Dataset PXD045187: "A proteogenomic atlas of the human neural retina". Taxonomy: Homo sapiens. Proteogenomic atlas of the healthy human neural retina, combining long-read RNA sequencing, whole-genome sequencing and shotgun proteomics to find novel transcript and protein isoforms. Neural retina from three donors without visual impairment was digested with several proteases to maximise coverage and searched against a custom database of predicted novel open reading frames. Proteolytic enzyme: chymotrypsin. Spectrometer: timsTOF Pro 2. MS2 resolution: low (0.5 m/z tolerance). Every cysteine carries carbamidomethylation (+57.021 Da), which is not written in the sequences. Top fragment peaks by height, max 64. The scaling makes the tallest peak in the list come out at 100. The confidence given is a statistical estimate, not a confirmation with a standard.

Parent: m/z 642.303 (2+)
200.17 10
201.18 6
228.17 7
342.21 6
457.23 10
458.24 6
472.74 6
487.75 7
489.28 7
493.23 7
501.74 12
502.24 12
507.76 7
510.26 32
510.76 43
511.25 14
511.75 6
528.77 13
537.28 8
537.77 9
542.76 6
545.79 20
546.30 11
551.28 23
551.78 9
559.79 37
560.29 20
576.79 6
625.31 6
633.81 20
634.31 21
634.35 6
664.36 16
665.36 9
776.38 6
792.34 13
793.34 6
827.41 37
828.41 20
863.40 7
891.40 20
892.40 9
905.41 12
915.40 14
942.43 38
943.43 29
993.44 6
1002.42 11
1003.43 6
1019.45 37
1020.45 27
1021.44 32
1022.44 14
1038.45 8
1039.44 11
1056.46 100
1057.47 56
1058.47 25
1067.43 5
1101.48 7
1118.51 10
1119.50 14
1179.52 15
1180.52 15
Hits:
  NLNDYRENVF [confident]
Molecular formula: C56H82N16O19
Monoisotopic mass: 1282.5942 Da
Bond coverage: 8 of 9
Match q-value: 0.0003
Source protein: Acidic leucine-rich nuclear phosphoprotein 32 family member A (ANP32A, P39687)
Position in protein: 127-136
Assignments: 200.17 -> a(2), 228.17 -> b(2), 342.21 -> b(3), 457.23 -> b(4), 510.26 -> b(8)++, 528.77 -> y(8)++, 559.79 -> b(9)++, 664.36 -> y(5), 776.38 -> b(6), 827.41 -> y(6), 828.41 -> y(6) iso1, 905.41 -> b(7), 942.43 -> y(7), 943.43 -> y(7) iso1, 1002.42 -> b(8)-NH3, 1003.43 -> b(8)-NH3 iso1, 1019.45 -> b(8), 1020.45 -> b(8) iso1, 1038.45 -> y(8)-H2O, 1039.44 -> y(8)-NH3, 1056.46 -> y(8), 1057.47 -> y(8) iso1, 1101.48 -> b(9)-NH3, 1118.51 -> b(9)